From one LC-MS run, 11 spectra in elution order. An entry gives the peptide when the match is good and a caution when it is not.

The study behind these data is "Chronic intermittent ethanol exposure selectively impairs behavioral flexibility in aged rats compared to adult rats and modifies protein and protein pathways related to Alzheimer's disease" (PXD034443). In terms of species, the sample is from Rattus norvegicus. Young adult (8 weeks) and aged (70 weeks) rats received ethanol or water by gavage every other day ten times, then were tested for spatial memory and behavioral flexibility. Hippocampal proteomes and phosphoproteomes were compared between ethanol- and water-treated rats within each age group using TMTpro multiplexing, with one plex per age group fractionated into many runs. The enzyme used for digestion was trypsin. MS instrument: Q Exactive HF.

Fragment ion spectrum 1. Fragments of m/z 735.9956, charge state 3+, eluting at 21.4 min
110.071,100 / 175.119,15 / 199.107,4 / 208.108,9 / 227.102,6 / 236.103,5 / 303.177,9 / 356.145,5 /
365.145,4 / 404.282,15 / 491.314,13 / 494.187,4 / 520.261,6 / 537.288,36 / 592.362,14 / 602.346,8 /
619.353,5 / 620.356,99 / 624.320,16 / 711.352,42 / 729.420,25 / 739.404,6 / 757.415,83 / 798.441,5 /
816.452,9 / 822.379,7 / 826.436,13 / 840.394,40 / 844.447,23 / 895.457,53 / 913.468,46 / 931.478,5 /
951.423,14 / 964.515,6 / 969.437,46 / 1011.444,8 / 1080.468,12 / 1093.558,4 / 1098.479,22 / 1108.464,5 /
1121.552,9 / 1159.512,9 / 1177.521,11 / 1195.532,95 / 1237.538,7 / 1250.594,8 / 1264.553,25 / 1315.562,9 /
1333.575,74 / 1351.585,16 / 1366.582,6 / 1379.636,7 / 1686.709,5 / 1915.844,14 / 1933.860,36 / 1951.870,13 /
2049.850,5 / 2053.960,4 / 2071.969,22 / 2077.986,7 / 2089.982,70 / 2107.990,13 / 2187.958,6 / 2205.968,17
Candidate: (+304.21)-VSEHSS(+79.97)PEEESSPHQR (confidence 0.99)
PTMs: a TMTpro tag on the N-terminus and phosphorylation on S6
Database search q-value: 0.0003
Identified fragments: imm H (110.07); y1 (175.12); internal-PE-CO (199.11); internal-PE (227.10); y2 (303.18); internal-PEE (356.15); b1 (404.28); b2 (491.31); y4-NH3 (520.26); y4 (537.29); a3 (592.36); b3-H2O (602.35); b3 (620.36); y5 (624.32); y6 (711.35); a4 (729.42); b4-H2O (739.40); b4 (757.42); a5 (816.45); y7-H2O (822.38); b5-H2O (826.44); y7 (840.39); b5 (844.45); b6-H3PO4 (913.47); y8-H2O (951.42); y8 (969.44); b6 (1011.44); y9-H2O (1080.47); y9 (1098.48); y10-H2O (1177.52); y10 (1195.53); b8 (1237.54); y11-H3PO4 (1264.55); y12-H3PO4 (1351.59); b9 (1366.58); prec (2205.97)

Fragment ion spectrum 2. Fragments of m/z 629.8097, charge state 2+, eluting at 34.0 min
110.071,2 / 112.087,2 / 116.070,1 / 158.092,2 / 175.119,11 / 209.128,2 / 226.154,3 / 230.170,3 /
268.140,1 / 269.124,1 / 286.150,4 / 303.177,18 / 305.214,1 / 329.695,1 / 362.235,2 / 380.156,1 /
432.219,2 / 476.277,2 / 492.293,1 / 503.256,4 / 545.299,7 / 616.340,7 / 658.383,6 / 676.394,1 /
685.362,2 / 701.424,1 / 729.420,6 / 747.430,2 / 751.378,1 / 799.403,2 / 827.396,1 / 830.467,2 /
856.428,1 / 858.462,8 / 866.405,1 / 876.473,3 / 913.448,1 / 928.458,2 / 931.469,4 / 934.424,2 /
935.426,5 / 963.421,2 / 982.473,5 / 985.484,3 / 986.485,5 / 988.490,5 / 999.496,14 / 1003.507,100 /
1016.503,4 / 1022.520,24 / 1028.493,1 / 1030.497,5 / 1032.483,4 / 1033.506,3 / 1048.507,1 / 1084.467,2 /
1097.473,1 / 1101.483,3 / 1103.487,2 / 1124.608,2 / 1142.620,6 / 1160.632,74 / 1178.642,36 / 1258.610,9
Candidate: (+304.21)-GNS(+79.97)LAEQR (confidence 0.99)
PTMs: a TMTpro tag on the N-terminus and phosphorylation on S3
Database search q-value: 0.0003
Identified fragments: imm R-NH3 (112.09); y1-NH3 (158.09); y1 (175.12); y2-NH3 (286.15); y2 (303.18); whole tag (305.21); b1 (362.24); y3 (432.22); b2 (476.28); y4 (503.26); b3-H3PO4 (545.30); y5 (616.34); b4-H3PO4 (658.38); y6-H3PO4 (685.36); b5-H3PO4 (729.42); y7-H3PO4 (799.40); b5 (827.40); b6-H3PO4 (858.46); prec (1258.61)

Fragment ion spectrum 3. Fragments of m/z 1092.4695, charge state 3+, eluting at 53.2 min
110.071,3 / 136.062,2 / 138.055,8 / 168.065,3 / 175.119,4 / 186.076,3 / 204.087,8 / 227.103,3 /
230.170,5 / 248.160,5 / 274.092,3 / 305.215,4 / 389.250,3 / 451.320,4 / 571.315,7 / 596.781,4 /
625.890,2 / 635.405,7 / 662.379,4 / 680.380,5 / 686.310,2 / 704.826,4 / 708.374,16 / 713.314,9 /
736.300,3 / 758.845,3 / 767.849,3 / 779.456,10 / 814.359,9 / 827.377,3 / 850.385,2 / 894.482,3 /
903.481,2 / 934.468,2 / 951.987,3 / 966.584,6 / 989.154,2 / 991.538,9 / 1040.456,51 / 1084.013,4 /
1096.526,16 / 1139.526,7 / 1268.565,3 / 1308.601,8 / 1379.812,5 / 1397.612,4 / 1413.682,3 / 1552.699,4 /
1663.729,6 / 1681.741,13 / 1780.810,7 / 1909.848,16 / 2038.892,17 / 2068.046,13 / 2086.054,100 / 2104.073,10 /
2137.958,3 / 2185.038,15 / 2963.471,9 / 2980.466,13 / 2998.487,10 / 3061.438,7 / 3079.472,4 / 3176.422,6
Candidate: (+304.21)-EHHPEEEFS(+79.97)GSEVEEVPETPC(+57.02)GSHR (confidence 0.90); alternatively (+304.21)-EHHPEEEFSGS(+79.97)EVEEVPETPC(+57.02)GSHR (confidence 0.05)
PTMs: a TMTpro tag on the N-terminus, phosphorylation on S9 and carbamidomethylation on C21
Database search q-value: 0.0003
Identified fragments, assuming the first: imm H (110.07); y1 (175.12); whole tag (305.22); b2 (571.32); b7++ (596.78); a3 (680.38); b9-H3PO4++ (704.83); b3 (708.37); y6 (713.31); y7 (814.36); b5 (934.47); y9 (1040.46); y10 (1139.53); y11 (1268.57); y12 (1397.61); b11-H3PO4 (1552.70); b12-H3PO4 (1681.74); b13-H3PO4 (1780.81); b14-H3PO4 (1909.85); b15-H3PO4 (2038.89); b16-H3PO4 (2137.96)

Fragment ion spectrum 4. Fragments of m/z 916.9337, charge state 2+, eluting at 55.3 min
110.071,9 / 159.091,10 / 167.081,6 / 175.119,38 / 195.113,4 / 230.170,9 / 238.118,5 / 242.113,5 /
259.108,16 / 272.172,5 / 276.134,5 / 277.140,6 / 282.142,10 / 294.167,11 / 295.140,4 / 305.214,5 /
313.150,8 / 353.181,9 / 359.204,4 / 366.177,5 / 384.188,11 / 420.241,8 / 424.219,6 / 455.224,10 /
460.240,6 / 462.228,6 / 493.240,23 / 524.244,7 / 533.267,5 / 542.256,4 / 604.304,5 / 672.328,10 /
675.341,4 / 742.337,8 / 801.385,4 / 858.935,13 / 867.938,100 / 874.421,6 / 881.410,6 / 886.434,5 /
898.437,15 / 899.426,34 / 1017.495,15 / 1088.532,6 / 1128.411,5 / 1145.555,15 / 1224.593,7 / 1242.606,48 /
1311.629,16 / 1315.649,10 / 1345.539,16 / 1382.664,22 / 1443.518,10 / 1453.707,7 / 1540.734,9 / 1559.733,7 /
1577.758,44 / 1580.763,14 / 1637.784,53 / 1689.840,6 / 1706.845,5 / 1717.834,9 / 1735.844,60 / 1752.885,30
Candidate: (+304.21)-DTAS(+79.97)LSTTPSESPR (confidence 0.45); alternatively (+304.21)-DTASLS(+79.97)TTPSESPR (confidence 0.30); alternatively (+304.21)-DT(+79.97)ASLSTTPSESPR (confidence 0.10)
Identified fragments, assuming the first: y1 (175.12); y2 (272.17); whole tag (305.21); y3 (359.20); b1 (420.24); y6 (672.33); prec-H3PO4++ (867.94); y8 (874.42); y13-H3PO4 (1315.65)

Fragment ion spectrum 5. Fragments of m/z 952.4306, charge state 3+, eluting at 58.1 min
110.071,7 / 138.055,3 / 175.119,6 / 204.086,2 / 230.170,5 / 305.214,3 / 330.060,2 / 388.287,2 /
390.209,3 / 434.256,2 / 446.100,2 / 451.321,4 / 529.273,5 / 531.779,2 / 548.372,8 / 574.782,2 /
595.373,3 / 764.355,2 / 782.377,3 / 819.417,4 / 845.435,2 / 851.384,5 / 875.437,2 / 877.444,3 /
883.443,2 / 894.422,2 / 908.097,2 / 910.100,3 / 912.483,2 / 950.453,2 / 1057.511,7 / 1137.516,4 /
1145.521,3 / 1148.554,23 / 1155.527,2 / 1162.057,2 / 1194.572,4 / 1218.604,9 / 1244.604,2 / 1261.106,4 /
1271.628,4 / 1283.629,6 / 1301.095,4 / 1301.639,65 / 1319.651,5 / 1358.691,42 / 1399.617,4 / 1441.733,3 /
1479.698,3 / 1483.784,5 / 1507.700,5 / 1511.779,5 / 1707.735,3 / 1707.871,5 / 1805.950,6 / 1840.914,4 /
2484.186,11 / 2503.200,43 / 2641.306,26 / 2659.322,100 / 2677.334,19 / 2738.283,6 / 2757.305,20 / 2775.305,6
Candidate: (+304.21)-EQGAESRS(+79.97)ST(+79.97)PLPTVSSSAENTR (confidence 0.55); alternatively (+304.21)-EQGAESRSS(+79.97)T(+79.97)PLPTVSSSAENTR (confidence 0.35); alternatively (+304.21)-EQGAES(+79.97)RSST(+79.97)PLPTVSSSAENTR (confidence 0.05)
Identified fragments, assuming the first: y1 (175.12); whole tag (305.21); y3 (390.21); b1 (434.26); b7++ (531.78); y11++ (574.78); y7 (764.36); b5 (819.42); y8 (851.38); y9 (950.45); y11 (1148.55); b9-H3PO4 (1218.60); y12-NH3 (1244.60); y13 (1358.69); b10-H3PO4 (1399.62); y14-H3PO4 (1441.73); b12 (1707.74)

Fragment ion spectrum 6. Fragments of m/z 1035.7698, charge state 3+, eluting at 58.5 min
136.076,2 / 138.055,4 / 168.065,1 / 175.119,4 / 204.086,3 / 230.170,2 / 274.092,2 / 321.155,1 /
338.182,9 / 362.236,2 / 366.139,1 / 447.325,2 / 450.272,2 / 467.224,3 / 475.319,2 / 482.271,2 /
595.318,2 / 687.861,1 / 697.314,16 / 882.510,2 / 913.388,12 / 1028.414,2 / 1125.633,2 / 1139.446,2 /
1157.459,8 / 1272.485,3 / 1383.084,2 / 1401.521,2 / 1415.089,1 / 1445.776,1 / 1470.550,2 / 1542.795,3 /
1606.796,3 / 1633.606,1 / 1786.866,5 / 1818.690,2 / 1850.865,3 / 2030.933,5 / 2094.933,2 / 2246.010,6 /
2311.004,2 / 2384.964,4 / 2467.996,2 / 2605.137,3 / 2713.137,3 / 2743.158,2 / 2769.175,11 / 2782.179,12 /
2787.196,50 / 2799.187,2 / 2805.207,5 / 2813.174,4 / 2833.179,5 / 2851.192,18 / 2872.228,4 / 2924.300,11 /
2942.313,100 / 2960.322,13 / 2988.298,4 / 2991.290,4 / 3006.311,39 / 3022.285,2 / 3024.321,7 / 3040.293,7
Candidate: (+304.21)-GLM(+15.99)AGGRPEGQYS(+79.97)EDEDTDTEEYR (confidence 0.99)
PTMs: a TMTpro tag on the N-terminus, oxidation on M3 and phosphorylation on S13
Identified fragments: imm Y (136.08); y1 (175.12); y2-NH3 (321.16); y2 (338.18); b1 (362.24); a2 (447.33); y3 (467.22); b2 (475.32); b7++ (482.27); b9++ (595.32); b11++ (687.86); y5 (697.31); y7 (913.39); y8 (1028.41); b9-CH4SO (1125.63); y9-H2O (1139.45); y9 (1157.46); y10 (1272.49); y11 (1401.52); y12-H3PO4 (1470.55); b13-H3PO4 (1606.80); y13-H3PO4 (1633.61); y15-H3PO4 (1818.69); b15-H3PO4 (1850.87); b17-H3PO4 (2094.93); b19-H3PO4 (2311.00)

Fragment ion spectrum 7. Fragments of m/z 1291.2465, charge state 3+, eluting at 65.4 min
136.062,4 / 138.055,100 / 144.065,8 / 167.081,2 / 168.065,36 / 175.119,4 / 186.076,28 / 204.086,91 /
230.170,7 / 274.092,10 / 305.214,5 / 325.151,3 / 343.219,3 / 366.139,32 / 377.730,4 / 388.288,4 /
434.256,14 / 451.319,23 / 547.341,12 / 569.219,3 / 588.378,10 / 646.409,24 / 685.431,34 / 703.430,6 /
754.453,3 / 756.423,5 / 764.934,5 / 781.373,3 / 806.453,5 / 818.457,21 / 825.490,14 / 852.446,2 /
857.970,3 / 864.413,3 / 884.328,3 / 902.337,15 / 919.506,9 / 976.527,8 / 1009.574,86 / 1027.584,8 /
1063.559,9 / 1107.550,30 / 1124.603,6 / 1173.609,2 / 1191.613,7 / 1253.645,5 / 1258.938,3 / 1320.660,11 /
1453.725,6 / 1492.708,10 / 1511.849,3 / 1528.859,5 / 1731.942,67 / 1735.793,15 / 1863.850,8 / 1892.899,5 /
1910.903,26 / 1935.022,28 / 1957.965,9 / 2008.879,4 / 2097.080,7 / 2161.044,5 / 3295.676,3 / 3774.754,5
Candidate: (+304.21)-ELVGDTGSQEGDNEQPSGSEAEEDPSAS(+79.97)PHK(+304.21) (confidence 0.99)
PTMs: a TMTpro tag on the N-terminus, phosphorylation on S28 and a TMTpro tag on K31
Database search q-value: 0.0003
Identified fragments: whole tag (305.21); y3++ (343.22); y4-H3PO4++ (377.73); b1 (434.26); y1 (451.32); b2 (547.34); y2 (588.38); b3 (646.41); y3 (685.43); b4 (703.43); y4-H3PO4 (754.45); b5 (818.46); y5-H3PO4 (825.49); b6 (919.51); b7 (976.53); y7-H3PO4 (1009.57); b8 (1063.56); y7 (1107.55); y8-H3PO4 (1124.60); b9-H2O (1173.61); b9 (1191.61); y9-H3PO4 (1253.65); b10 (1320.66); y11-H3PO4 (1453.73); b12 (1492.71); b14 (1735.79); b15 (1863.85); y16-H3PO4 (1910.90); y16 (2008.88)

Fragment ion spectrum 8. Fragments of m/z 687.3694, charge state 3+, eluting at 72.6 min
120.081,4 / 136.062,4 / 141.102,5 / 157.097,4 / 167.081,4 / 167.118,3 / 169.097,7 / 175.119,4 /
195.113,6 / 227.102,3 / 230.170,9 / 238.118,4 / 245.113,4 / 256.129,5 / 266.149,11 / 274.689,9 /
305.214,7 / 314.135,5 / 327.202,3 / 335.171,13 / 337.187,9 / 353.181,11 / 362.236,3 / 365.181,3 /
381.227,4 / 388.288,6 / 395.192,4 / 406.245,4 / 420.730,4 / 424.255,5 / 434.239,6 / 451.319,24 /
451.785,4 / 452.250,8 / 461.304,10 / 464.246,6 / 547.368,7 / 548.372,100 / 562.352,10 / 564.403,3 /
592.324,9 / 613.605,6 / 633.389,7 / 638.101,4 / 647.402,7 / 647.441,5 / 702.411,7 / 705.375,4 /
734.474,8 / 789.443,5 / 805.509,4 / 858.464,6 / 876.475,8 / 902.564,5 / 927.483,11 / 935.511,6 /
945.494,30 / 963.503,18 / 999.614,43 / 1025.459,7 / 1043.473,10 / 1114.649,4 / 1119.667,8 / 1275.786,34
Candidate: (+304.21)-GVTAS(+79.97)SSSPPASVPK(+304.21) (confidence 0.60); alternatively (+304.21)-GVTASS(+79.97)SSPPASVPK(+304.21) (confidence 0.25); alternatively (+304.21)-GVTASSSS(+79.97)PPASVPK(+304.21) (confidence 0.05); alternatively (+304.21)-GVTASSS(+79.97)SPPASVPK(+304.21) (confidence 0.05)
Identified fragments, assuming the first: internal-PA-CO (141.10); internal-PP-CO (167.12); internal-PA (169.10); internal-PP (195.11); internal-PAS-H2O (238.12); internal-PAS (256.13); internal-PPA (266.15); y2++ (274.69); whole tag (305.21); internal-SPPA (353.18); b1 (362.24); y1 (451.32); y6++ (451.79); internal-PPASV (452.25); b2 (461.30); y2 (548.37); b3 (562.35); b4 (633.39); y3 (647.44); b5-H3PO4 (702.41); y4 (734.47); b6-H3PO4 (789.44); y5 (805.51); b7-H3PO4 (876.48); y6 (902.56); b8-H3PO4 (963.50); y7 (999.61); b8-H2O (1043.47)

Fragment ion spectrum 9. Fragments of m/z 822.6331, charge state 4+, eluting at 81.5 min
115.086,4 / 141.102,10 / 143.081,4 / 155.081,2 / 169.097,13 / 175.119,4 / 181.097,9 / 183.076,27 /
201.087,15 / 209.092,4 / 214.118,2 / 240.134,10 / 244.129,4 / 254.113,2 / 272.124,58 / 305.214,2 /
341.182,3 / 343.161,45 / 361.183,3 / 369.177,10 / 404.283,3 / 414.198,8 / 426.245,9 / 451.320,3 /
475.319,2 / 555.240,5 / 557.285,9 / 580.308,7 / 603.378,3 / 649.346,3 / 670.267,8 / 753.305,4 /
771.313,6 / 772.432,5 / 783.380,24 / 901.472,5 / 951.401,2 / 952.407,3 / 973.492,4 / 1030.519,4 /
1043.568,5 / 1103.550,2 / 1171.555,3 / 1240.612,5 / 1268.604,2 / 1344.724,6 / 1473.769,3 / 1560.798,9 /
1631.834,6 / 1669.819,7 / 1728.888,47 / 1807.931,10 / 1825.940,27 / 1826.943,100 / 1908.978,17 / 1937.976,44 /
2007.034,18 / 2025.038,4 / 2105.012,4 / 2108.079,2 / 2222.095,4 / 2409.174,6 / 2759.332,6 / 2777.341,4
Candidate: (+42.01)-SAAAAPAAEGEDTPT(+79.97)PPASEK(+304.21)EPEMPGPR (confidence 0.65); alternatively (+42.01)-SAAAAPAAEGEDT(+79.97)PTPPASEK(+304.21)EPEMPGPR (confidence 0.30)
Identified fragments, assuming the first: internal-AA-CO (115.09); internal-AP-CO (141.10); internal-AA (143.08); internal-PG (155.08); internal-AP (169.10); y1 (175.12); b2-H2O (183.08); b2 (201.09); internal-AAA (214.12); internal-AAP (240.13); a3 (244.13); b3-H2O (254.11); b3 (272.12); whole tag (305.21); b4 (343.16); internal-PAAE (369.18); b5 (414.20); y4 (426.25); internal-PAAEGE (555.24); y5 (557.29); y7 (783.38); y9 (1344.72); y10 (1473.77); y11 (1560.80); y12 (1631.83); y13 (1728.89); y14-H2O (1807.93); y14 (1825.94); y15-H3PO4 (1908.98); y18-H3PO4 (2222.10)

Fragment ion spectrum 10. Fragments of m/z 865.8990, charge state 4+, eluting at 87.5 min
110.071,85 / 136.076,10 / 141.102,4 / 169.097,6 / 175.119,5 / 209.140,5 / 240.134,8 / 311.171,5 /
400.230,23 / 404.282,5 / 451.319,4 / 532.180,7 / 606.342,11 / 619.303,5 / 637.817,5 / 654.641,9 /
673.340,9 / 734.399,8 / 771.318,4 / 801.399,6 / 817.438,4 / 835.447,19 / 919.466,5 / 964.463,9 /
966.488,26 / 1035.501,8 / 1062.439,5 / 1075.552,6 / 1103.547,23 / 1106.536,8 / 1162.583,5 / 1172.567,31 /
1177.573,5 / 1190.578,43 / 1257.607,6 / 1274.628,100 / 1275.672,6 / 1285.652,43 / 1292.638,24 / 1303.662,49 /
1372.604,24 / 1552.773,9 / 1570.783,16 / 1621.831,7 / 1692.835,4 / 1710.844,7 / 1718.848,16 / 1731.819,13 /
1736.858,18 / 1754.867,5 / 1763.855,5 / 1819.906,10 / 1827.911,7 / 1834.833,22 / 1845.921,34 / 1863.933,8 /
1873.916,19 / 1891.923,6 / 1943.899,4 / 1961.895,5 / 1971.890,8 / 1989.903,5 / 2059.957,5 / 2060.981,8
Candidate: (+304.21)-VSDQTMHSIPTS(+79.97)PSHVPAAAYQGFS(+79.97)PQR (confidence 0.80); alternatively (+304.21)-VSDQTMHSIPTSPS(+79.97)HVPAAAYQGFS(+79.97)PQR (confidence 0.15); alternatively (+304.21)-VSDQTMHSIPT(+79.97)SPSHVPAAAYQGFS(+79.97)PQR (confidence 0.05)
Identified fragments, assuming the first: imm H (110.07); imm Y (136.08); internal-PA-CO (141.10); internal-PA (169.10); y1 (175.12); internal-PAA (240.13); internal-PAAA (311.17); y3 (400.23); b1 (404.28); b3 (606.34); y12-H3PO4++ (637.82); y6-H3PO4 (673.34); b4 (734.40); y6 (771.32); y7-H3PO4 (801.40); b5-H2O (817.44); b5 (835.45); y8-H3PO4 (964.46); b6 (966.49); y9-H3PO4 (1035.50); y8 (1062.44); a7 (1075.55); b7 (1103.55); y10-H3PO4 (1106.54); a8 (1162.58); b8-H2O (1172.57); y11-H3PO4 (1177.57); b8 (1190.58); y12-H3PO4 (1274.63); a9 (1275.67); b9-H2O (1285.65); b9 (1303.66); y12 (1372.60); b12-H3PO4 (1570.78); b14-H3PO4 (1754.87); b14-H2O (1834.83); b15-H3PO4 (1891.92); b15-H2O (1971.89); b15 (1989.90)

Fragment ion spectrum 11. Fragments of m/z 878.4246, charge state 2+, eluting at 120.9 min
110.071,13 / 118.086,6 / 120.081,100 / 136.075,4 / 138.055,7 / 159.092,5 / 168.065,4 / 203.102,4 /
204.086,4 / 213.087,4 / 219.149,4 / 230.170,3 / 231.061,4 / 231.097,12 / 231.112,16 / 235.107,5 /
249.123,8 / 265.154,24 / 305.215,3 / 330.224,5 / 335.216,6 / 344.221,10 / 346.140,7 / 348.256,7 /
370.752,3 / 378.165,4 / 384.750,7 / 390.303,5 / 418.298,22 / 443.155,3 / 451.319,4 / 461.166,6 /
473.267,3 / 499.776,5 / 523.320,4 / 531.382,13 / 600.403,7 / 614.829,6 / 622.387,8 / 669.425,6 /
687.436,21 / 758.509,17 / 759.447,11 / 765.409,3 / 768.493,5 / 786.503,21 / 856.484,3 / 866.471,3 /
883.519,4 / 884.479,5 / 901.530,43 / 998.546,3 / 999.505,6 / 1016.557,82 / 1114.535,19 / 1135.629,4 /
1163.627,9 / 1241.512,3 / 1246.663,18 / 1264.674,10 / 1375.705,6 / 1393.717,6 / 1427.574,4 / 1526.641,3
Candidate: (+304.21)-LIS(+79.97)SVDDFTEFV (confidence 0.95)
PTMs: a TMTpro tag on the N-terminus and phosphorylation on S3
Identified fragments: y1 (118.09); imm F (120.08); internal-TE-CO (203.10); internal-TE-H2O (213.09); internal-DD (231.06); internal-TE (231.10); internal-FT-H2O (231.11); internal-FT (249.12); y2 (265.15); whole tag (305.22); internal-FTE (378.17); a1 (390.30); b1 (418.30); b2 (531.38); b3-H3PO4 (600.40); b4-H3PO4 (687.44); b5-H3PO4 (786.50); a5 (856.48); b5-H2O (866.47); b5 (884.48); b6-H3PO4 (901.53); b6 (999.51); b7-H3PO4 (1016.56); b7 (1114.54); b8-H3PO4 (1163.63); b9-H3PO4 (1264.67); b10-H3PO4 (1393.72)